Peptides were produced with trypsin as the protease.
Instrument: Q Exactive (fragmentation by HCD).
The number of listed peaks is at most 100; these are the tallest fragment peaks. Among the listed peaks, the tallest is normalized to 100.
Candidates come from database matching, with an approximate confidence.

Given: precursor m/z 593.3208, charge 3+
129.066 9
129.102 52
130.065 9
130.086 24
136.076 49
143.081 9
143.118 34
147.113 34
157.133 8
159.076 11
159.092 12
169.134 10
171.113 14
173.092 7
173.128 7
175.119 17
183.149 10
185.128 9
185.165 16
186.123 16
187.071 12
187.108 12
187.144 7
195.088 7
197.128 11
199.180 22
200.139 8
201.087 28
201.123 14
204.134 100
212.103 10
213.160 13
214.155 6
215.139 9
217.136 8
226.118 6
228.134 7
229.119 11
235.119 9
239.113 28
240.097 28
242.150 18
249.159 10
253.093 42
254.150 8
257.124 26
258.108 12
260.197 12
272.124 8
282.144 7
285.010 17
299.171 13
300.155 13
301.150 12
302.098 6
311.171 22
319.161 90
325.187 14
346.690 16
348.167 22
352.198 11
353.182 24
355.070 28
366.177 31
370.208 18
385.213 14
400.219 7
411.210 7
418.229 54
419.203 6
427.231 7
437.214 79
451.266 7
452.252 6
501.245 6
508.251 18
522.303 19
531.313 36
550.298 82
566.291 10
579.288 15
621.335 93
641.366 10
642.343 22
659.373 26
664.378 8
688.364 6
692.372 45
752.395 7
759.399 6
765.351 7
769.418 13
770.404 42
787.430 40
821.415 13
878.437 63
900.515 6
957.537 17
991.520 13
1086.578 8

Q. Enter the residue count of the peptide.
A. The peptide is 17 residues long.

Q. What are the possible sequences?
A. {"HDLAIAAEGIQQIVDGK": 0.99}

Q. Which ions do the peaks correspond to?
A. 147.113 is y1+, 204.134 is y2+, 319.161 is y3+, 418.229 is y4+, 531.313 is y5+, 659.373 is y6+, 787.430 is y7+, 900.515 is y8+, 957.537 is y9+, 1086.578 is y10+, 253.093 is b2+, 366.177 is b3+, 437.214 is b4+, 550.298 is b5+, 621.335 is b6+, 311.171 is b6++, 692.372 is b7+, 346.690 is b7++, 821.415 is b8+, 411.210 is b8++, 878.437 is b9+, 991.520 is b10+, 129.102 is y1-H2O+, 130.086 is y1-NH3+, 186.123 is y2-H2O+, 187.108 is y2-NH3+, 301.150 is y3-H2O+, 400.219 is y4-H2O+, 641.366 is y6-H2O+, 642.343 is y6-NH3+, 769.418 is y7-H2O+, 770.404 is y7-NH3+, 385.213 is y7-H2O++, 348.167 is b3-H2O+, 419.203 is b4-H2O+, 522.303 is a5+, 664.378 is a7+, 143.081 is int AA, 143.118 is int GI-CO, 157.133 is int LA-CO, 159.076 is int EG-CO, 171.113 is int GI, 173.092 is int AE-CO, 185.128 is int LA, 185.165 is int IV-CO, 187.071 is int EG, 201.087 is int AE, 201.123 is int DL-CO, 213.160 is int IV, 214.155 is int IQ-CO, 229.119 is int DL, 240.097 is int AEG-H2O, 242.150 is int IQ, 257.124 is int QQ, 258.108 is int AEG, 272.124 is int AAE, 299.171 is int GIQ, 300.155 is int DLA, 370.208 is int IQQ, 427.231 is int GIQQ

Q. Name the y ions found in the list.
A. y1, y2, y3, y4, y5, y6, y7, y8, y9 and y10.

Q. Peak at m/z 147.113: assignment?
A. The ion at m/z 147.113 is y1+, corresponding to the last residue (K), charge 1+.

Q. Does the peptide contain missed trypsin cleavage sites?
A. None.

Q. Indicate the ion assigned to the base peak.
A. The annotation at m/z 204.134 is y2+, which stands for the last 2 residues (GK), charge 1+.